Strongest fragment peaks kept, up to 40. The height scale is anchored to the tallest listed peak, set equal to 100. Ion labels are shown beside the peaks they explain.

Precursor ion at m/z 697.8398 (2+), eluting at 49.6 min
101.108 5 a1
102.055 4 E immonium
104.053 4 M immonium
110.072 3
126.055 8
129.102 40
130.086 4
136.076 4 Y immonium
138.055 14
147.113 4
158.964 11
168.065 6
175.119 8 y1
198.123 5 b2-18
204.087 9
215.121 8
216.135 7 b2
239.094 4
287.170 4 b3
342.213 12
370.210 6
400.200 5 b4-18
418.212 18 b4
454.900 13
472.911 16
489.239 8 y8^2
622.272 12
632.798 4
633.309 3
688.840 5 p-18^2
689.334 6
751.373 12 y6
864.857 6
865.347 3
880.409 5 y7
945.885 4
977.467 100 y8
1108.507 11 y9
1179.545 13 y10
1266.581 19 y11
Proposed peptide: KSAMPEGYVQER, probability 99%
Formula: C59H95N17O20S
Mass error: -0.7 ppm
Explained intensity: 55%
Cleavages seen: 7 of 11
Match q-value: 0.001
From protein: Green fluorescent protein (GFP, P42212)
Location: 85-96
Protein's organism: Aequorea victoria
Measured neutral mass: 1393.665 Da
Termini: one end was not made by the enzyme

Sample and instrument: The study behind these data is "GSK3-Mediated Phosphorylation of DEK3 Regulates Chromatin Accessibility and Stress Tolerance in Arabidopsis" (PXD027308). Organism: Arabidopsis thaliana. The digest was prepared with trypsin. Setup: Q Exactive, HCD.